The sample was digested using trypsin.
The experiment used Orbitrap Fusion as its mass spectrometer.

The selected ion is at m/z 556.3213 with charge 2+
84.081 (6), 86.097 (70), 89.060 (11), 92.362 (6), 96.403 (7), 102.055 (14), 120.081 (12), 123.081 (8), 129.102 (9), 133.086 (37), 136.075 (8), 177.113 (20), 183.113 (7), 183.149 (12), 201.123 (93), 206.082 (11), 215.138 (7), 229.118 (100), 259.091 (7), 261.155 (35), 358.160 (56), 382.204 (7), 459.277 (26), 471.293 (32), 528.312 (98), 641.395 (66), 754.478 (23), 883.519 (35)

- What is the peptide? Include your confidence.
  - VEEILGPINK, 0.99

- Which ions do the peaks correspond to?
  261.155 -> y2, 471.293 -> y4, 528.312 -> y5, 641.395 -> y6, 754.478 -> y7, 883.519 -> y8, 229.118 -> b2, 358.160 -> b3, 129.102 -> y1-H2O, 201.123 -> a2, 259.091 -> internal-EE, 84.081 -> imm K-NH3, 86.097 -> imm L/I, 102.055 -> imm E

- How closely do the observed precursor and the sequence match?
  The calculated m/z comes out at 556.3215, for an error of -0.4 ppm.

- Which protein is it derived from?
  H/ACA ribonucleoprotein complex subunit (CHLRE_13g567850v5, A0A2K3CZF8), residues 94 to 103.

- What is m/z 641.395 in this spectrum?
  It is y6 at m/z 641.395: the last 6 residues (LGPINK), charge 1+.